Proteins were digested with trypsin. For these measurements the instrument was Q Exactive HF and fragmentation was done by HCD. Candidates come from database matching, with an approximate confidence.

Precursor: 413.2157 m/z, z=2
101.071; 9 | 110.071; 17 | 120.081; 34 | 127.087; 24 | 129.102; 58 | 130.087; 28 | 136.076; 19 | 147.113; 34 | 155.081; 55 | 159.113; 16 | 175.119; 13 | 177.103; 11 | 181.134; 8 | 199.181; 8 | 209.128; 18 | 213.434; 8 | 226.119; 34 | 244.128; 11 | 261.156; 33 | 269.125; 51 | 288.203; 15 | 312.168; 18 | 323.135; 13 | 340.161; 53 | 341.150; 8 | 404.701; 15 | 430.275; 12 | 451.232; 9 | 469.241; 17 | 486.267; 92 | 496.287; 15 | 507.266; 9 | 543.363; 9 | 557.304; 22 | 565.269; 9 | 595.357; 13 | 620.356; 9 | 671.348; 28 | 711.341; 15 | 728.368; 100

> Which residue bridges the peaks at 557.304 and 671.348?
Observed difference: 114.044. Matching residue: asparagine (N). Residue mass: 114.043.

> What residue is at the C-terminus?
K (lysine).

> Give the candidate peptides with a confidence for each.
1. PGNAPQNK: 0.99

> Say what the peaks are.
147.113 → y1
261.156 → y2
486.267 → y4
557.304 → y5
671.348 → y6
728.368 → y7
155.081 → b2
269.125 → b3
340.161 → b4
565.269 → b6
129.102 → y1-H2O
130.087 → y1-NH3
244.128 → y2-NH3
469.241 → y4-NH3
711.341 → y7-NH3
323.135 → b4-NH3
127.087 → a2
312.168 → a4
404.701 → precursor-NH3²⁺
226.119 → internal-PQ
101.071 → imm Q

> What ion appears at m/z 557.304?
It is y5 at m/z 557.304: the last 5 residues (APQNK), charge 1+.